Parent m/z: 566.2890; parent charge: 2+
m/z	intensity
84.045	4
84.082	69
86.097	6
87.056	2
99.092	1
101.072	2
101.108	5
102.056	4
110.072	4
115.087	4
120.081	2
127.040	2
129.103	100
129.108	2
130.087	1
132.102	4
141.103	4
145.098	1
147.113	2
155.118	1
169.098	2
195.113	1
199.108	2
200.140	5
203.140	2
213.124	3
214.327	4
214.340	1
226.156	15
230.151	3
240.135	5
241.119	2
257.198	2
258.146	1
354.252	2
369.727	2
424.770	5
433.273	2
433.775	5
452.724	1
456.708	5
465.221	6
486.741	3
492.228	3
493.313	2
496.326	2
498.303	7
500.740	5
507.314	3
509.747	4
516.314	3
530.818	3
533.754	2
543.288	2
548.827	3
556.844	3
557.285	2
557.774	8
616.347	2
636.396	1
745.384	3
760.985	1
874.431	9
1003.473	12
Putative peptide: KEEERQEAL, very strong
PTMs: none; Elemental formula: C46H78N14O19; Calculated monoisotopic mass: 1130.5568 Da; Error: +5.9 ppm; Share of listed intensity explained: 42%; Cleavages seen: 6 of 8; Precursor neutral mass: 1130.563 Da
Labelled peaks:
ion	m/z
imm K-NH3	84.082
y8	1003.473
y7	874.431
parent-NH3++	557.774
imm L/I	86.097
b7++	465.221
b2-H2O	240.135
b8++	500.740
a1	101.108
b7-NH3++	456.708
imm E	102.056
y1	132.102
imm E-H2O	84.045
a2	230.151
y6	745.384
b8-NH3++	492.228
imm Q	101.072
y2	203.140
parent-H2O++	557.285
b2-NH3	241.119
y5	616.347
b2	258.146

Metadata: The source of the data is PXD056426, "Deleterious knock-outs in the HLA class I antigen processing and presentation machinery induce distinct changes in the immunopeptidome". Origin (species): Homo sapiens. Sample details: strain: HAP1; material: cultured cells; extract: HLA class I immunopeptides (W6/32 immunoprecipitation). No protease step here; the peptides were measured undigested. Instrument = Q Exactive HF; fragmentation = HCD.